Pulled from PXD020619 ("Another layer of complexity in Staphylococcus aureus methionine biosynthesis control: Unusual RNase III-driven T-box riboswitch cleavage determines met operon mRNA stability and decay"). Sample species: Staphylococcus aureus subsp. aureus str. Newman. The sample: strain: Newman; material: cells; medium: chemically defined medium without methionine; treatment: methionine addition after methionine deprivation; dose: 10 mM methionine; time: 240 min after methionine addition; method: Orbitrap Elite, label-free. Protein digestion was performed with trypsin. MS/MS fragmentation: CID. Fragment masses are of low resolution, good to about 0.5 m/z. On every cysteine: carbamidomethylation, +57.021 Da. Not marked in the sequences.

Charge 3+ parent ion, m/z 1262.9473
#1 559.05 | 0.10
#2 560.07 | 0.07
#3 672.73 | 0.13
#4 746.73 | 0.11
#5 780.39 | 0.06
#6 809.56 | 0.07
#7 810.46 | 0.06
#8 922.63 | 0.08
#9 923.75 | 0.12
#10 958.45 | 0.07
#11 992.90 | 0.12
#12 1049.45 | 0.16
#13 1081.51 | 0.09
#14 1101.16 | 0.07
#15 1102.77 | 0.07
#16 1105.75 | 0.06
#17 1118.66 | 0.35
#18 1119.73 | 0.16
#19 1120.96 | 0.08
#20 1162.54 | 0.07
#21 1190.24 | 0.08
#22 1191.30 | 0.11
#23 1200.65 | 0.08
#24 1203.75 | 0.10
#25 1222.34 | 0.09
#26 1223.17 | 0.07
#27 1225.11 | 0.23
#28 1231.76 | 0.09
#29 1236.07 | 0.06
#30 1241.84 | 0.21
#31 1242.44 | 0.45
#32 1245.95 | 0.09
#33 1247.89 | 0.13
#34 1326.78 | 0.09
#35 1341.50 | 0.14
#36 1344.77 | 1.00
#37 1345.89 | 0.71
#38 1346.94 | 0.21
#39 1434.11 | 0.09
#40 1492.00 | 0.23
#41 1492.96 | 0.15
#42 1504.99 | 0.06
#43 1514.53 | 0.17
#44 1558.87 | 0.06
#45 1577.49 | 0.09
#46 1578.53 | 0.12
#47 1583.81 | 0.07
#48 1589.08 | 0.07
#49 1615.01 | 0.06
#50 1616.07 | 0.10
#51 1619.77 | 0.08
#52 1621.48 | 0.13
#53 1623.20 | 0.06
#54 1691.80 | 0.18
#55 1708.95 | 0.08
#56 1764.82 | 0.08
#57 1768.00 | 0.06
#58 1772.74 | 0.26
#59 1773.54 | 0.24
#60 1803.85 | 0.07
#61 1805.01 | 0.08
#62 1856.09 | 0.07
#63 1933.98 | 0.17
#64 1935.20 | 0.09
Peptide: DTGTGDTLCGEKNDIILESM[Oxidation]EFPEPVIHLSVEPK, probability 85%
Elemental formula: C163H260N40O59S2; Monoisotopic mass: 3785.8016 Da; Precursor error: +4.9 ppm; Backbone bonds with an ion: 16 of 33; Species: Staphylococcus aureus; Measured neutral mass: 3785.820 Da
Fragment ions: y6 at 672.73, y7 at 809.56, y8 at 922.63, y10 at 1118.66, y11 at 1247.89, y12 at 1344.77, y13 at 1492.00, y13²⁺ at 746.73, y15 at 1768.00, y17²⁺ at 992.90, y18²⁺ at 1049.45, y19²⁺ at 1105.75, y20²⁺ at 1162.54, y25²⁺ at 1434.11, y32³⁺ at 1191.30, b17 at 1803.85, b22²⁺ at 1222.34, b29²⁺ at 1615.01, b32²⁺ at 1772.74, y26-H2O²⁺ at 1504.99, y10+i at 1119.73, y12+i at 1345.89, y13+i at 1492.96, b17+i at 1805.01